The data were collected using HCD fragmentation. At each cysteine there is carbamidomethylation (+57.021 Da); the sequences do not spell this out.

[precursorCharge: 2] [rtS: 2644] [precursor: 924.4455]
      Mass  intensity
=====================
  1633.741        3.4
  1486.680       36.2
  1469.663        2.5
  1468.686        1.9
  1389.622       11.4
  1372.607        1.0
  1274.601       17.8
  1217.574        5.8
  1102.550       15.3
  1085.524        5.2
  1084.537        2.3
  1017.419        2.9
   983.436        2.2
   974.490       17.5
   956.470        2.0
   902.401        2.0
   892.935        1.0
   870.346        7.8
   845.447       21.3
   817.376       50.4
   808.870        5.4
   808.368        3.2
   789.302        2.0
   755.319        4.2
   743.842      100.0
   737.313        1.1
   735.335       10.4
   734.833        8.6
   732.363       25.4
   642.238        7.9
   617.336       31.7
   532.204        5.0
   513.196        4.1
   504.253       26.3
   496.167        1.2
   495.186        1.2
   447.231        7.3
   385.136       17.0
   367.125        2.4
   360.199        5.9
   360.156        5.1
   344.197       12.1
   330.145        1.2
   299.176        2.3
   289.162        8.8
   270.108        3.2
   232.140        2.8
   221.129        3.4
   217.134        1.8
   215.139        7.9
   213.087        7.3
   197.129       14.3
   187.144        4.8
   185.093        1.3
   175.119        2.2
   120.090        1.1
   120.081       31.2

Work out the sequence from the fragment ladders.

The precursor has m/z 924.4455 and charge 2+, which gives a neutral mass of 1846.876 Da.

From a start of water plus a proton (19.018), the y ions read from the C-terminal end:
y1 175.119: +156.101 = R
y2 232.140: +57.021 = G
y3 289.162: +57.022 = G
y4 360.199: +71.037 = A
y5 447.231: +87.032 = S
y6 504.253: +57.022 = G
y7 617.336: +113.083 = L/I
y8 732.363: +115.027 = D
y9 845.447: +113.084 = L/I
y10 974.490: +129.043 = E
y11 1102.550: +128.060 = Q
y12 1217.574: +115.024 = D
y13 1274.601: +57.027 = G
y14 1389.622: +115.021 = D
y15 1486.680: +97.058 = P
y16 1633.741: +147.061 = F
Delta (MH+ - last y): 214.14 = a gap that may be L/I + T (this step gives no order)

Combined: <gap 214.14>FPDGDQELDLGSAGGR. These steps give only the mass of each gap. I and L are not distinguished.

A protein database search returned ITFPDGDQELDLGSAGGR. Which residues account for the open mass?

Gap 214.14 -> IT (214.132)
Calculated mass 1846.870 Da; observed 1846.876 Da.

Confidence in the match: firm
Peak assignments:
- 120.081: F immonium
- 175.119: y1
- 185.093: PD-CO internal
- 187.144: a2
- 197.129: b2-H2O
- 213.087: PD internal
- 215.139: b2
- 232.140: y2
- 270.108: PDG internal
- 289.162: y3
- 344.197: b3-H2O
- 360.156: FPD internal
- 360.199: y4
- 385.136: PDGD internal
- 447.231: y5
- 504.253: y6
- 513.196: PDGDQ internal
- 617.336: y7
- 642.238: PDGDQE internal
- 732.363: y8
- 734.833: y15-H2O²⁺
- 735.335: y15-NH3²⁺
- 743.842: y15²⁺
- 808.368: y16-H2O²⁺
- 808.870: y16-NH3²⁺
- 817.376: y16²⁺
- 845.447: y9
- 974.490: y10
- 1084.537: y11-H2O
- 1085.524: y11-NH3
- 1102.550: y11
- 1217.574: y12
- 1274.601: y13
- 1372.607: y14-NH3
- 1389.622: y14
- 1469.663: y15-NH3
- 1486.680: y15
- 1633.741: y16